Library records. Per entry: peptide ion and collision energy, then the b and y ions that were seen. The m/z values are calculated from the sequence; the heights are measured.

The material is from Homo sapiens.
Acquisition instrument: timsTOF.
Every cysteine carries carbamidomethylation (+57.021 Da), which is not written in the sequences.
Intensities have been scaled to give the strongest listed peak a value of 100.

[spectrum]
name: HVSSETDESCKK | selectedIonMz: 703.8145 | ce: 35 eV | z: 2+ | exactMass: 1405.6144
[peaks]
Mz 237.135 Int 65 (b2)
Mz 324.167 Int 47 (b3)
Mz 411.199 Int 24 (b4)
Mz 435.238 Int 54 (y3)
Mz 641.289 Int 28 (b6)
Mz 756.316 Int 97 (b7)
Mz 885.358 Int 21 (b8)
Mz 996.430 Int 83 (y8)
Mz 1083.462 Int 53 (y9)
Mz 1170.494 Int 100 (y10)
Mz 1269.563 Int 42 (y11)

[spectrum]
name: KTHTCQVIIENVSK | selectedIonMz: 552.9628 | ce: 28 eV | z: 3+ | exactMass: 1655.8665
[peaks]
Mz 333.213 Int 57 (y3)
Mz 367.209 Int 56 (b3)
Mz 378.677 Int 83 (b6^2)
Mz 401.737 Int 13 (y7^2)
Mz 428.211 Int 92 (b7^2)
Mz 447.256 Int 52 (y4)
Mz 468.257 Int 48 (b4)
Mz 484.753 Int 64 (b8^2)
Mz 541.295 Int 50 (b9^2)
Mz 576.299 Int 30 (y5)
Mz 628.287 Int 100 (b5)
Mz 689.383 Int 85 (y6)
Mz 755.888 Int 53 (b13^2)
Mz 756.346 Int 51 (b6)
Mz 802.467 Int 50 (y7)
Mz 855.414 Int 47 (b7)
Mz 901.535 Int 81 (y8)
Mz 968.498 Int 93 (b8)
Mz 1029.594 Int 19 (y9)

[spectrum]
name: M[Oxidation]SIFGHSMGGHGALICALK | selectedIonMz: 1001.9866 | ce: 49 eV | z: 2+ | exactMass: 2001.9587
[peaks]
Mz 235.075 Int 15 (b2)
Mz 348.159 Int 94 (b3)
Mz 491.265 Int 65 (y4)
Mz 552.249 Int 84 (b5)
Mz 689.308 Int 85 (b6)
Mz 717.433 Int 76 (y6)
Mz 845.491 Int 100 (y8)
Mz 1096.593 Int 45 (y11)

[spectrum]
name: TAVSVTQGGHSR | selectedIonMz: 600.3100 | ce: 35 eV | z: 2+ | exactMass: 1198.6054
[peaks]
Mz 262.151 Int 81 (y2)
Mz 513.253 Int 45 (y5)
Mz 641.311 Int 67 (y6)
Mz 742.359 Int 100 (y7)
Mz 841.427 Int 41 (y8)
Mz 928.460 Int 34 (y9)
Mz 1027.528 Int 76 (y10)

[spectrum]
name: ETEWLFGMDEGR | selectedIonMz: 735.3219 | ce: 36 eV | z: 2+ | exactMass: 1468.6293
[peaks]
Mz 360.140 Int 57 (b3)
Mz 361.183 Int 64 (y3)
Mz 476.210 Int 37 (y4)
Mz 546.219 Int 77 (b4)
Mz 659.304 Int 60 (b5)
Mz 664.272 Int 89 (y6)
Mz 806.372 Int 100 (b6)
Mz 811.340 Int 86 (y7)
Mz 924.424 Int 62 (y8)
Mz 1110.504 Int 30 (y9)
Mz 1340.594 Int 51 (y11)

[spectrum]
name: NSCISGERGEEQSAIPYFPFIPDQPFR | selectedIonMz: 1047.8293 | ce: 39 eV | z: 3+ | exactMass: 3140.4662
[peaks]
Mz 558.795 Int 98 (y9^2)
Mz 753.318 Int 92 (b14^2)
Mz 759.378 Int 9 (y6)
Mz 762.388 Int 100 (y12^2)
Mz 809.860 Int 64 (b15^2)
Mz 961.994 Int 68 (y16^2)
Mz 1116.584 Int 15 (y9)
Mz 1263.652 Int 33 (y10)
Mz 1523.768 Int 20 (y12)

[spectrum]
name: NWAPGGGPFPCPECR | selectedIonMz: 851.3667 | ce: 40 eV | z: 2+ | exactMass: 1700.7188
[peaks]
Mz 301.130 Int 54 (b2)
Mz 372.167 Int 69 (b3)
Mz 526.241 Int 100 (b5)
Mz 561.245 Int 65 (y4)
Mz 583.262 Int 86 (b6)
Mz 818.328 Int 10 (y6)
Mz 884.405 Int 32 (b9)
Mz 1062.450 Int 10 (y8)
Mz 1119.471 Int 81 (y9)
Mz 1176.492 Int 46 (y10)
Mz 1233.514 Int 35 (y11)
Mz 1330.567 Int 32 (y12)